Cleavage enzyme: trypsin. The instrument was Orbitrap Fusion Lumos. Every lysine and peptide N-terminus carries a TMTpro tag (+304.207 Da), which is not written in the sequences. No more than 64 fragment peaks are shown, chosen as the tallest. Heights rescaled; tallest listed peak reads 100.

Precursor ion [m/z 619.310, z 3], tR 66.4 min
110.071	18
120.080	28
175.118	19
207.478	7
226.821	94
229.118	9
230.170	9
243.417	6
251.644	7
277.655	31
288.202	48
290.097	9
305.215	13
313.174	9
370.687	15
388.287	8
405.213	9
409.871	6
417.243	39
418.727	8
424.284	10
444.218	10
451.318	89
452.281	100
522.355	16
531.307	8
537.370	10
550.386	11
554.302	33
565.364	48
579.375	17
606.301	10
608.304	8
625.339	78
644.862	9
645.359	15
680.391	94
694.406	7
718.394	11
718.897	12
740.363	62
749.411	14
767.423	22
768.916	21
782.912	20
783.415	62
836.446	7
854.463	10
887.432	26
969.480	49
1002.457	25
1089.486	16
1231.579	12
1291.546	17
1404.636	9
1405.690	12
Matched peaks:
175.118: y1 +R
288.202: y2 +I
417.243: y3 +E
554.302: y4 +H
277.655: y4^2+
625.339: y5 +A
313.174: y5^2+
740.363: y6 +D
370.687: y6^2+
887.432: y7 +F
444.218: y7^2+
1002.457: y8 +D
1089.486: y9 +S
1291.546: y11 +DS
1404.636: y12 +I
452.281: b1 +F
565.364: b2 +I
680.391: b3 +D
767.423: b4 +S
969.480: b6 +SD
1231.579: b8 +FD
749.411: b4-H2O
836.446: b5-H2O
424.284: a1
537.370: a2
229.118: int ID
290.097: int DSS
110.071: Imm-H
120.080: Imm-F
305.215: whole tag
ID: FIDSSDFDAHEIR (99%)
Modifications: only the fixed ones
Molecular formula: C76[13C]7H123N19[15N]2O27
Calculated monoisotopic mass: 1854.9073 Da
Backbone bonds with an ion: 12 of 12
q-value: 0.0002
Residues whose order the peaks leave open: none